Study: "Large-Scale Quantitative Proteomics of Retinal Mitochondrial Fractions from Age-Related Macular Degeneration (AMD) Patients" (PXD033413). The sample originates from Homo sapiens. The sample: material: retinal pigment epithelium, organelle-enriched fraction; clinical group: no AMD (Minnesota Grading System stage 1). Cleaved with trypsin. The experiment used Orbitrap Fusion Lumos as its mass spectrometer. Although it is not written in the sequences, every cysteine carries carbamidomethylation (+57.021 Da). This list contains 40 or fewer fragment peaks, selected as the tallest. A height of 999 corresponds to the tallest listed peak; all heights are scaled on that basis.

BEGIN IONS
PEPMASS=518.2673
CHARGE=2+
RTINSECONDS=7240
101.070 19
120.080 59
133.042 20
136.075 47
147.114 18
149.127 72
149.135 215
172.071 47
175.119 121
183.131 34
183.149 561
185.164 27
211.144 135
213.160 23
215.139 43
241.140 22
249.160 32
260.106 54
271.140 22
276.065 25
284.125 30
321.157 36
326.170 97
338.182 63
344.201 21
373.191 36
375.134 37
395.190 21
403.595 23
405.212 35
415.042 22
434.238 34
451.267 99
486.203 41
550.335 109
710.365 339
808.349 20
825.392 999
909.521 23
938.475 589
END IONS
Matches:
* PLDCVLYR (0.99)
Precursor error: -1.8 ppm | Intensity explained: 82% | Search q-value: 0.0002 | Protein: Melanocyte protein PMEL (PMEL, P40967) | Protein positions: 472-479 | Organism: Homo sapiens | Measured neutral mass: 1034.520 Da
Labelled peaks: {"825.392": "y6", "938.475": "y7", "183.149": "a2", "710.365": "y5", "211.144": "b2", "175.119": "y1", "550.335": "y4", "451.267": "y3", "326.170": "b3", "338.182": "y2", "260.106": "CV internal", "136.075": "Imm-Y", "486.203": "b4", "375.134": "DCV internal", "373.191": "CVL internal", "321.157": "y2-NH3", "434.238": "y3-NH3", "185.164": "VL-CO internal", "276.065": "DC internal", "213.160": "VL internal", "133.042": "Imm-C(cam)"}